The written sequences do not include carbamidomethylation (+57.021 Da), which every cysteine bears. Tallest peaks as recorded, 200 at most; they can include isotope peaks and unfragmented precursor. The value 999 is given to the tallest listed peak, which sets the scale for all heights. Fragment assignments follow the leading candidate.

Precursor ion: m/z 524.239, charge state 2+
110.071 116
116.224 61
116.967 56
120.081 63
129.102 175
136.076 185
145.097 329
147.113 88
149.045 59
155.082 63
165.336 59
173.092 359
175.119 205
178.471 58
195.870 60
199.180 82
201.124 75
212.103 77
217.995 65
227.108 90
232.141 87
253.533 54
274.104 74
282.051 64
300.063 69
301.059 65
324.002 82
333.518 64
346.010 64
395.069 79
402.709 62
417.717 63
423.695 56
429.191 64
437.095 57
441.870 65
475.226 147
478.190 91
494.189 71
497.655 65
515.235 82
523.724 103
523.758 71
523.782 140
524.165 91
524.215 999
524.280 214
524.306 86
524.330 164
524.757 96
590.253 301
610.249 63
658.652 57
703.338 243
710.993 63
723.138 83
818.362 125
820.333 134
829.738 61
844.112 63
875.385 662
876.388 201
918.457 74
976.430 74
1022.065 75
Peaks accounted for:
175.119 → y1
232.141 → y2
475.226 → y4
590.253 → y5
703.338 → y6
818.362 → y7
875.385 → y8
976.430 → y9
173.092 → b2
429.191 → y8-H2O 2+
155.082 → b2-H2O
212.103 → b3-H2O
145.097 → a2
515.235 → precursor-H2O 2+
274.104 → internal-TGD
876.388 → y8 isotope
Candidate peptides:
1. ATGDLDQDGR: very strong
PTMs: none
Calculated mass: 1046.4629 Da
Matched intensity: 38%
Bond coverage: 8 of 9
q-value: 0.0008
Species: Homo sapiens
Measured neutral mass: 1046.463 Da

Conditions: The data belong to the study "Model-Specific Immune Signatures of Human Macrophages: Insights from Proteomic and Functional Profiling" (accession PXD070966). Sample source (organism): Homo sapiens. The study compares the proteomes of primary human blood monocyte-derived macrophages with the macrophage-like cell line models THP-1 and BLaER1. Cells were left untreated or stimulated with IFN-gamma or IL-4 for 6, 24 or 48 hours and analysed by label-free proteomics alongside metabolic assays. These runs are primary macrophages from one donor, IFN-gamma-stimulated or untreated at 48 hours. Recorded for this sample: material: PBMC-derived macrophages; treatment: untreated; time: 48 h; medium: RPMI-1640 with 5% human serum and M-CSF. Proteins were cut into peptides with trypsin. The fragmentation method was HCD, and the measurements were made on Orbitrap Exploris 480.